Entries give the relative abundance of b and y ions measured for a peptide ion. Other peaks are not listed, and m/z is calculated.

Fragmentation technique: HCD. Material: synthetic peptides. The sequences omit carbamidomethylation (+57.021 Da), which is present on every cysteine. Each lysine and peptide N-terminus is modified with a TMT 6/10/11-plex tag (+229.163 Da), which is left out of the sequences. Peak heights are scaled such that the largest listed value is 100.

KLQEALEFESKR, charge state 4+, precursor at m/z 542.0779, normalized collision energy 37
<peaks>
	175.119  30 [y1]
	266.692  3 [y2^2]
	294.218  20 [b1^2]
	310.208  48 [y3^2]
	350.760  16 [b2^2]
	374.729  3 [y4^2]
	414.789  25 [b3^2]
	448.264  79 [y5^2]
	479.310  43 [b4^2]
	512.785  6 [y6^2]
	514.829  59 [b5^2]
	569.327  8 [y7^2]
	571.371  48 [b6^2]
	587.428  3 [b1]
	604.845  28 [y8^2]
	619.409  2 [y3]
	635.892  100 [b7^2]
	664.398  38 [b11^3]
	669.367  28 [y9^2]
	709.426  17 [b8^2]
	733.396  16 [y10^2]
	748.451  2 [y4]
	773.948  16 [b9^2]
	789.938  21 [y11^2]
	817.464  2 [b10^2]
	895.520  5 [y5]
	957.613  2 [b4]
	1024.562  2 [y6]
	1028.651  2 [b5]
	1137.646  2 [y7]
	1208.684  2 [y8]
</peaks>

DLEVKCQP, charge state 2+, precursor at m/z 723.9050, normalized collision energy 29
<peaks>
	116.071  1 [y1]
	345.197  15 [b1]
	404.160  1 [y3]
	458.281  5 [b2]
	522.329  11 [b5^2]
	587.324  11 [b3]
	602.344  17 [b6^2]
	666.373  100 [b7^2]
	686.392  7 [b4]
	761.418  6 [y4]
	860.486  5 [y5]
	989.529  3 [y6]
	1043.650  1 [b5]
	1102.613  4 [y7]
</peaks>

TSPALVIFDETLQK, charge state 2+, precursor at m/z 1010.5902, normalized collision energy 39
<peaks>
	331.218  79 [b1]
	376.276  88 [y1]
	418.250  100 [b2]
	504.334  56 [y2]
	515.303  3 [b3]
	586.340  63 [b4]
	617.418  27 [y3]
	699.424  80 [b5]
	718.466  26 [y4]
	798.492  65 [b6]
	847.509  33 [y5]
	911.576  27 [b7]
	962.536  15 [y6]
	1058.645  7 [b8]
	1109.604  25 [y7]
	1173.672  15 [b9]
	1222.688  21 [y8]
	1302.714  5 [b10]
	1321.756  10 [y9]
	1403.762  4 [b11]
	1434.841  2 [y10]
	1505.878  1 [y11]
	1516.846  1 [b12]
	1602.930  3 [y12]
</peaks>

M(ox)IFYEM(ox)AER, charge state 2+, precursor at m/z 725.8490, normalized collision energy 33
<peaks>
	175.119  100 [y1]
	304.162  8 [y2]
	375.199  13 [y3]
	377.206  33 [b1]
	490.290  16 [b2]
	522.234  18 [y4]
	637.358  18 [b3]
	800.421  14 [b4]
	814.340  6 [y6]
	929.464  22 [b5]
	961.408  10 [y7]
	1074.492  9 [y8]
	1076.499  3 [b6]
</peaks>

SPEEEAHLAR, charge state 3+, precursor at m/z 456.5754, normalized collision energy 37
<peaks>
	175.119  59 [y1]
	246.156  43 [y2]
	248.653  70 [y4^2]
	284.172  20 [y5^2]
	317.202  100 [b1]
	348.693  2 [y6^2]
	359.240  96 [y3]
	414.255  3 [b2]
	496.299  66 [y4]
	505.243  5 [b7^2]
	526.262  5 [y9^2]
	543.298  86 [b3]
	567.336  44 [y5]
	672.340  70 [b4]
	696.379  19 [y6]
	801.383  52 [b5]
	825.421  12 [y7]
	872.420  22 [b6]
	954.464  6 [y8]
	1051.517  2 [y9]
</peaks>

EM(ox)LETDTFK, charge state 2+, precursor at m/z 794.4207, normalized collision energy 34
<peaks>
	359.213  67 [b1]
	376.276  56 [y1]
	506.248  22 [b2]
	523.344  33 [y2]
	624.392  100 [y3]
	739.419  33 [y4]
	748.375  11 [b4]
	840.466  33 [y5]
	964.449  11 [b6]
	969.509  22 [y6]
	1082.593  11 [y7]
</peaks>

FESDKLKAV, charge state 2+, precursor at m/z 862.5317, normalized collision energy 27
<peaks>
	377.239  20 [b1]
	506.281  19 [b2]
	508.865  98 [y5^2]
	546.381  15 [y3]
	566.379  7 [y6^2]
	609.895  15 [y7^2]
	659.465  12 [y4]
	674.416  9 [y8^2]
	708.340  62 [b4]
	768.474  100 [b7^2]
	803.992  96 [b8^2]
	1016.723  51 [y5]
	1178.682  8 [b6]
	1218.782  13 [y7]
	1347.825  15 [y8]
</peaks>

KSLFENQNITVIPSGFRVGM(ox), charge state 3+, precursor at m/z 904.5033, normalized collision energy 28
<peaks>
	166.053  5 [y1]
	294.218  1 [b1^2]
	337.734  1 [b2^2]
	394.276  3 [b3^2]
	433.713  12 [y8^2]
	467.810  3 [b4^2]
	490.255  4 [y9^2]
	532.331  9 [b5^2]
	587.428  3 [b1]
	589.353  8 [b6^2]
	653.382  29 [b7^2]
	682.334  3 [y6]
	710.403  79 [b8^2]
	766.945  83 [b9^2]
	769.366  5 [y7]
	787.544  2 [b3]
	817.469  55 [b10^2]
	866.419  100 [y8]
	867.004  51 [b11^2]
	923.546  45 [b12^2]
	934.613  2 [b4]
	979.503  25 [y9]
	1015.588  2 [b14^2]
	1063.655  3 [b5]
	1078.571  11 [y10]
	1117.633  2 [b16^2]
	1177.698  3 [b6]
	1179.619  25 [y11]
	1292.703  4 [y12]
	1305.757  2 [b7]
	1406.746  3 [y13]
	1419.800  1 [b8]
	1532.884  1 [b9]
</peaks>